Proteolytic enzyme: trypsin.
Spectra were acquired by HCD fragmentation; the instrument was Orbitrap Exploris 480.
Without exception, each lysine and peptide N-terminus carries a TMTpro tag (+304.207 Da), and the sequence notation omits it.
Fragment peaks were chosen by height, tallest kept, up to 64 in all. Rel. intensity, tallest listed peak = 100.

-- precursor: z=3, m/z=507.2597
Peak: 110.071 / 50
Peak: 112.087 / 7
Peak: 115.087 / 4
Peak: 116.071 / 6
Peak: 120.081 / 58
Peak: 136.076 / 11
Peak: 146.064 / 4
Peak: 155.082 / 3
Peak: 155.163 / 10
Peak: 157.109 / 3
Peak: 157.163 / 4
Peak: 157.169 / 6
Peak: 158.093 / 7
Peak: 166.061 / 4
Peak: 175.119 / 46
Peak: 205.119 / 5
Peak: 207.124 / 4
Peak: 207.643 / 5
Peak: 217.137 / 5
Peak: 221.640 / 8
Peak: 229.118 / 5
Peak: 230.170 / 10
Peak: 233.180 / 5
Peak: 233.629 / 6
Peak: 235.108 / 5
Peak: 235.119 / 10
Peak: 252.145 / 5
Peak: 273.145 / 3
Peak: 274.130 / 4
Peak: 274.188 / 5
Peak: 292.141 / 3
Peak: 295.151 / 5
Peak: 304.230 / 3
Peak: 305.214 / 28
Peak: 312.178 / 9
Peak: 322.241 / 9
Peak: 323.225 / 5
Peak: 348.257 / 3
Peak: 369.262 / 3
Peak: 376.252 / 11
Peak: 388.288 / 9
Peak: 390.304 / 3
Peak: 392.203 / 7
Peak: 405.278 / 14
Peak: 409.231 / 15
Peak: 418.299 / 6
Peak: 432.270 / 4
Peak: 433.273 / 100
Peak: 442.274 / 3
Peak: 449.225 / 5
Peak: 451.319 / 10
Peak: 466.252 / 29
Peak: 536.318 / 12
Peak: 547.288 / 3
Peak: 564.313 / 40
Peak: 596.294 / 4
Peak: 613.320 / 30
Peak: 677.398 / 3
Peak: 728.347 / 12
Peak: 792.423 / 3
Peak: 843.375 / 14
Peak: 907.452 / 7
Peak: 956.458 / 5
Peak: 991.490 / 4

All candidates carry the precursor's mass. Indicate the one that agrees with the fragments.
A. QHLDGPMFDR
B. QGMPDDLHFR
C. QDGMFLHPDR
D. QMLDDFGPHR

QMLDDFGPHR, choice D. b and y ions matched: 2 for A, 2 for B, 2 for C and 15 for D.

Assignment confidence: 0.99
Interpreted peaks: 110.071 immonium H | 112.087 immonium R-NH3 | 120.081 immonium F | 155.082 internal-GP | 157.109 y1-H2O | 158.093 y1-NH3 | 175.119 y1 | 205.119 y3++ | 207.124 internal-PH-CO | 229.118 internal-LD | 233.629 y4++ | 235.119 internal-PH | 292.141 internal-GPH | 295.151 y2-NH3 | 305.214 tag ion | 312.178 y2 | 392.203 y3-NH3 | 405.278 a1 | 409.231 y3 | 433.273 b1 | 449.225 y4-NH3 | 466.252 y4 | 536.318 a2 | 547.288 b2-NH3 | 564.313 b2 | 596.294 y5-NH3 | 613.320 y5 | 677.398 b3 | 728.347 y6 | 792.423 b4 | 843.375 y7 | 907.452 b5 | 956.458 y8